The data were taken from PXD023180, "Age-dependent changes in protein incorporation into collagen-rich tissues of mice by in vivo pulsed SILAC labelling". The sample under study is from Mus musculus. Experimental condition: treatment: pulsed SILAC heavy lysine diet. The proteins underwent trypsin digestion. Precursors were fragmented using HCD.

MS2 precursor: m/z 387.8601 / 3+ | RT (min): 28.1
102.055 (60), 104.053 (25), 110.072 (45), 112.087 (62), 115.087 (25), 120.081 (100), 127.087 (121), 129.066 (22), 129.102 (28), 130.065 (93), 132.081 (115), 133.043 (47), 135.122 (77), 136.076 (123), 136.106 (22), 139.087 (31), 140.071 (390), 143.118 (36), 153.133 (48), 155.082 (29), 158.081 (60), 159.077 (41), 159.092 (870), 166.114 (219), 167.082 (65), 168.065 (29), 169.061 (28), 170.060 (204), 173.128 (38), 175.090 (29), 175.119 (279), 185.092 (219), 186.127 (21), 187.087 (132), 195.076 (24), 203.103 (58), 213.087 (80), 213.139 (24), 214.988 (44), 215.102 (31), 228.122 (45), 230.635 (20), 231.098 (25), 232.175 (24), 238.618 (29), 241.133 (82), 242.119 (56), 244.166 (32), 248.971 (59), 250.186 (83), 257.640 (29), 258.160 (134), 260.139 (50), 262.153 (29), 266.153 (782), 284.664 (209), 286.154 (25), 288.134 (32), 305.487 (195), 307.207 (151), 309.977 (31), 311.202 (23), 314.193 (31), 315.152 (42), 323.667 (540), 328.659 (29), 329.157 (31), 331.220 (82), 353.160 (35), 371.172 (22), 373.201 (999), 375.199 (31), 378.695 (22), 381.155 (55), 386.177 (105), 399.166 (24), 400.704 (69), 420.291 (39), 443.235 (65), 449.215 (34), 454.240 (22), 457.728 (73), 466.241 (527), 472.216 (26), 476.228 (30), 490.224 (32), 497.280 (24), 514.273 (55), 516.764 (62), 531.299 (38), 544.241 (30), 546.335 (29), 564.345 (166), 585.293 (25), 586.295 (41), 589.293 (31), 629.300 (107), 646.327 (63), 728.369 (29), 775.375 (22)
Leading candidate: ETWVDAERR
Confidence: very high, 99%
Other contenders: none found
Molecular formula: C49H76N16O17 | Protein: Aggrecan core protein (Acan, Q61282)
Peak annotations:
- y1 +R, 175.12
- y2 +R, 331.22
- y2++, 166.11
- y3++ +E, 230.64
- y4 +A, 531.30
- y4++, 266.15
- y5 +D, 646.33
- y5++, 323.67
- y6++ +V, 373.20
- y7++ +W, 466.24
- y8++ +T, 516.76
- b2 +ET, 231.10
- y2-NH3, 314.19
- y3-NH3, 443.24
- y4-NH3, 514.27
- y4-NH3++, 257.64
- y5-NH3, 629.30
- y5-NH3++, 315.15
- y6-NH3, 728.37
- y7-NH3++, 457.73
- b2-H2O, 213.09
- b3-H2O, 399.17
- a1, 102.06
- a2, 203.10
- internal VD, 215.10
- internal WV-CO, 258.16
- internal TW-CO, 260.14
- internal WV, 286.15
- internal TW, 288.13
- internal WVDA, 472.22
- imm. R-NH3, 112.09
- imm. W, 159.09